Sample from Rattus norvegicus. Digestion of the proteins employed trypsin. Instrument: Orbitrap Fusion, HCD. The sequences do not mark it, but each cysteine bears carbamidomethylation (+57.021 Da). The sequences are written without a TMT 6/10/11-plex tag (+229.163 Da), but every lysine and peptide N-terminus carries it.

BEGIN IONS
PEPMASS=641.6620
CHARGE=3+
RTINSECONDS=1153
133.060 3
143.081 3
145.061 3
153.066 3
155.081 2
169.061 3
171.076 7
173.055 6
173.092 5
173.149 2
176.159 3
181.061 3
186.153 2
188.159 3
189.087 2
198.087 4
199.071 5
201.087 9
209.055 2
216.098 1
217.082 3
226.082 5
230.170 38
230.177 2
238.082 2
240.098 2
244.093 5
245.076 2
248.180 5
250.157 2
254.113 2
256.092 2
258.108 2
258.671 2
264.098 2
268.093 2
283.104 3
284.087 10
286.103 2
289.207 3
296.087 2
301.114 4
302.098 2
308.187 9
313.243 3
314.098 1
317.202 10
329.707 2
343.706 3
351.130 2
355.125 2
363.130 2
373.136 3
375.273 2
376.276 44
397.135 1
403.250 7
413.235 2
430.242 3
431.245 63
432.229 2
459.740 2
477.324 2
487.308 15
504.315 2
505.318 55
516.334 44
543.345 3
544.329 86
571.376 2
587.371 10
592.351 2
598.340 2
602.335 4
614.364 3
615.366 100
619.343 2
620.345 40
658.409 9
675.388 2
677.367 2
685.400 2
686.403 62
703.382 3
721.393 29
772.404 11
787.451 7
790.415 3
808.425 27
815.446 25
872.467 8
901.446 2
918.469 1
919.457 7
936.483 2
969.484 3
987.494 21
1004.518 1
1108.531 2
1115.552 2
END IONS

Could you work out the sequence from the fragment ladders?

Taking the precursor at m/z 641.6620 with its charge of 3+, we get a neutral mass of 1921.964 Da.

Starting from water plus a proton (19.018), the y series reads from the C-terminus:
y1 376.276: +357.258 = K(+229.16)
y2 505.318: +129.042 = E
y3 620.345: +115.027 = D
y4 721.393: +101.048 = T
y5 808.425: +87.032 = S
y6 936.483: +128.058 = Q
y8 1108.531: +172.048 = a gap that fits D + G (order open)
Remainder from the last y ion to MH+: 814.44 = an unassigned stretch

The b ladder begins at 1.007 (a proton) and is read from the N-terminus:
b1 317.202: +316.195 = S with the terminal +229.16
b2 431.245: +114.043 = N
b3 544.329: +113.084 = L/I
b4 615.366: +71.037 = A
b5 686.403: +71.037 = A
b6 815.446: +129.043 = E
b7 872.467: +57.021 = G
b8 987.494: +115.027 = D
b9 1115.552: +128.058 = Q

With a calculated mass of 1921.963 Da, SNIAAEGDQSTDEK is the matched peptide. The ladders do not distinguish L from I.

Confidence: firm
What each peak is:
* 143.081 = internal AA
* 145.061 = internal GD-CO
* 171.076 = internal ST-H2O
* 173.055 = internal GD
* 173.092 = internal AE-CO
* 189.087 = internal ST
* 198.087 = internal QS-H2O
* 199.071 = internal TD-H2O
* 201.087 = internal AE
* 216.098 = internal QS
* 217.082 = internal TD
* 230.170 = tag ion
* 240.098 = internal AEG-H2O
* 244.093 = internal DQ
* 245.076 = internal DE
* 258.108 = internal AEG
* 284.087 = internal EGD-H2O
* 289.207 = a1
* 301.114 = internal GDQ
* 302.098 = internal EGD
* 317.202 = b1
* 373.136 = internal AEGD
* 376.276 = y1
* 403.250 = a2
* 413.235 = b2-H2O
* 431.245 = b2
* 459.740 = y6-H2O(2+)
* 487.308 = y2-H2O
* 505.318 = y2
* 516.334 = a3
* 544.329 = b3
* 587.371 = a4
* 598.340 = b4-NH3
* 602.335 = y3-H2O
* 615.366 = b4
* 620.345 = y3
* 658.409 = a5
* 686.403 = b5
* 703.382 = y4-H2O
* 721.393 = y4
* 787.451 = a6
* 790.415 = y5-H2O
* 808.425 = y5
* 815.446 = b6
* 872.467 = b7
* 918.469 = y6-H2O
* 919.457 = y6-NH3
* 936.483 = y6
* 969.484 = b8-H2O
* 987.494 = b8
* 1108.531 = y8
* 1115.552 = b9